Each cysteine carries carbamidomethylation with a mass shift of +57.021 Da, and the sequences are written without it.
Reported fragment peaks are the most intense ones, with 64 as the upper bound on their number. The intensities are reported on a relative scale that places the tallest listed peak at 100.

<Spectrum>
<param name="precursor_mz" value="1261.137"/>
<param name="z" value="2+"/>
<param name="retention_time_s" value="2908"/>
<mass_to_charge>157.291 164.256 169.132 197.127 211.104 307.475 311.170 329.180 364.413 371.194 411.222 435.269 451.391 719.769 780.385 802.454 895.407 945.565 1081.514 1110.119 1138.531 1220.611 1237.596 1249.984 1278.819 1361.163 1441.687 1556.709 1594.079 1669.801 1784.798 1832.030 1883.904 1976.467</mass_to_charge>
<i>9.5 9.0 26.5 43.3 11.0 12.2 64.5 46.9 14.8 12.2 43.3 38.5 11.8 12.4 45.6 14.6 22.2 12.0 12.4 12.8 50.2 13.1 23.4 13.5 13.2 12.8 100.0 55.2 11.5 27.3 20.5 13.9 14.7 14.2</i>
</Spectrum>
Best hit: ISQIPVVDIN[+0.9840]GFVGSVDETDLFR (prob. 0.99)
Mods: deamidation on N10 | Formula: C113H177N27O38 | Matched intensity: 71% | Backbone bonds with an ion: 11 of 22 | Protein match: Cystathionine beta-synthase (Fjoh_1927, A5FIK4) | Species: Flavobacterium johnsoniae | Neutral mass: 2520.259 Da
Annotation:
169.132: internal-PV-CO
197.127: internal-PV
311.170: b3-H2O
329.180: b3
411.222: internal-PVVD
435.269: y3
780.385: y6
895.407: y7
1081.514: y9
1138.531: y10
1237.596: y11
1441.687: y13
1556.709: y14
1669.801: y15
1883.904: y17

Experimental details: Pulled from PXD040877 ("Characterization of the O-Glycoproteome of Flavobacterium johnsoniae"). Source species: Flavobacterium johnsoniae UW101. Experimental condition: strain: UW101; material: soluble fraction; extract: SDS-PAGE gel bands, trypsin digest. enzyme=trypsin. The spectra were recorded on Orbitrap Fusion Lumos.